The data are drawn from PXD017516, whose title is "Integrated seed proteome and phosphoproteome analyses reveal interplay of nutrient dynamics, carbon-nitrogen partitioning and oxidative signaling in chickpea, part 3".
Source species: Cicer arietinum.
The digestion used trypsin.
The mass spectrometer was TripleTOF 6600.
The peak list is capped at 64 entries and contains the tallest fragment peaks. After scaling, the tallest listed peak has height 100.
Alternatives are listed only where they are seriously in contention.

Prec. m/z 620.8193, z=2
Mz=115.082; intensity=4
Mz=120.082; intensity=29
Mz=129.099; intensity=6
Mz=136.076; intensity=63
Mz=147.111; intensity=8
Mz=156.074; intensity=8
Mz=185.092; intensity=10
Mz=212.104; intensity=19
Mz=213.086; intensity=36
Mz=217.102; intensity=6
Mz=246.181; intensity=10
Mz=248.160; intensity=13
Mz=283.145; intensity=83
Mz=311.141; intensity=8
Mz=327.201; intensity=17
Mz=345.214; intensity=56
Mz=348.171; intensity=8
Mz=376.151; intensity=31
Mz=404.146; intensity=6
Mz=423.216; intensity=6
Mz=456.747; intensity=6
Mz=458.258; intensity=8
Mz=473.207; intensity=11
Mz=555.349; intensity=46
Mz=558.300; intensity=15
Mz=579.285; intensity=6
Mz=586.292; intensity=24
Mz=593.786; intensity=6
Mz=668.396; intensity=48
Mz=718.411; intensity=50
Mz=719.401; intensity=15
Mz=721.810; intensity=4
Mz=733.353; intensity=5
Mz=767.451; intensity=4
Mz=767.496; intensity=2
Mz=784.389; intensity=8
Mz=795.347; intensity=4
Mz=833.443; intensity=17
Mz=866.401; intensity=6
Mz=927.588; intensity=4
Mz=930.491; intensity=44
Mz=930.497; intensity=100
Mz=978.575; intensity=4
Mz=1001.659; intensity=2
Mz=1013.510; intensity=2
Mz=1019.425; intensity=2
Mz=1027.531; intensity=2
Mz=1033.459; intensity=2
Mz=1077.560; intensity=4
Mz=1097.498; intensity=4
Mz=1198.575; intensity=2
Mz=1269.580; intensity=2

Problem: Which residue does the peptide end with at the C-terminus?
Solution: K (lysine).

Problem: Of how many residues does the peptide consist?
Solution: The peptide has 10 residues.

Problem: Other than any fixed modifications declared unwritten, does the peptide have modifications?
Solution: The answer is no.

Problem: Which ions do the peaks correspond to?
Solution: 147.111 (y1+ +K) | 248.160 (y2+ +T) | 345.214 (y3+ +P) | 555.349 (y5+ +PI) | 718.411 (y6+ +Y) | 833.443 (y7+ +D) | 930.491 (y8+ +P) | 1077.560 (y9+ +F) | 311.141 (b2+ +YF) | 327.201 (y3-H2O+) | 456.747 (y8-H2O++) | 283.145 (a2+) | 185.092 (internal-PD-CO) | 213.086 (internal-PD) | 376.151 (internal-PDY) | 120.082 (imm(F)) | 136.076 (imm(Y))

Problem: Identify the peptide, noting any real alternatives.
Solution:
* YFPDYPIPTK (prob. 90%)

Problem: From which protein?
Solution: cinnamoyl-CoA reductase (LOC101497779, A0A1S2XE90), residues 274 to 283.

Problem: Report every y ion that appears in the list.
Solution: y1, y2, y3, y5, y6, y7, y8 and y9.